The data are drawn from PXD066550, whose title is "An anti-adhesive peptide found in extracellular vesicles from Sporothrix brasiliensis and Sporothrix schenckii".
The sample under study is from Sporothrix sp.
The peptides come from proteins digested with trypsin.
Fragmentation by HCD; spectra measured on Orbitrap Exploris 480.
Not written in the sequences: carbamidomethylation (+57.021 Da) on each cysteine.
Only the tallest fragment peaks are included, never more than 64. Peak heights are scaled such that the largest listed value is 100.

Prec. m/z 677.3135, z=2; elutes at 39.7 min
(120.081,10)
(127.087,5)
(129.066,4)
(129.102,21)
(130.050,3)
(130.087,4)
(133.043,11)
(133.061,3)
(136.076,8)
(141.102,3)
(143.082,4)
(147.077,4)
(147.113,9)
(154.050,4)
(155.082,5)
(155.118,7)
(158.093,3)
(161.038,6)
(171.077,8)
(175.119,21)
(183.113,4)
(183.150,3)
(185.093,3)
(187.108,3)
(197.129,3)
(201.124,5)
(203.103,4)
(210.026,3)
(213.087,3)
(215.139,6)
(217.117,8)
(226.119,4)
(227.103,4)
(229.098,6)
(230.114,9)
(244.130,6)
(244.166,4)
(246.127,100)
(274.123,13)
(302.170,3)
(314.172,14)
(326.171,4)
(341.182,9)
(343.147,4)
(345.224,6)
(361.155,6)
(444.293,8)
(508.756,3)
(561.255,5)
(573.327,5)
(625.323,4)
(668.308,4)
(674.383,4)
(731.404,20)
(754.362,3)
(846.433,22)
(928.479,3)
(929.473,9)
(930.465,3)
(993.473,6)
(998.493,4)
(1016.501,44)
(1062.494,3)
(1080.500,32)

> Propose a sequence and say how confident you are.
CISM[Oxidation]DGTEGLVR
Probability correct: 99%
Runners-up: nothing close

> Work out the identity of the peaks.
- 133.04: a1
- 158.09: y1-NH3
- 175.12: y1
- 183.11: internal IS-H2O
- 201.12: internal IS
- 246.13: a2
- 274.12: b2
- 343.15: b3-H2O
- 361.16: b3
- 444.29: y4
- 668.31: parent-H2O^2
- 674.38: y6
- 731.40: y7
- 846.43: y8
- 929.47: y9-CH4SO
- 993.47: y9
- 1016.50: y10-CH4SO
- 1062.49: y10-H2O
- 1080.50: y10

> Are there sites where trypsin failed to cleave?
None.

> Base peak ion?
m/z 246.127: a2, the first 2 residues (CI), charge 1+, minus CO.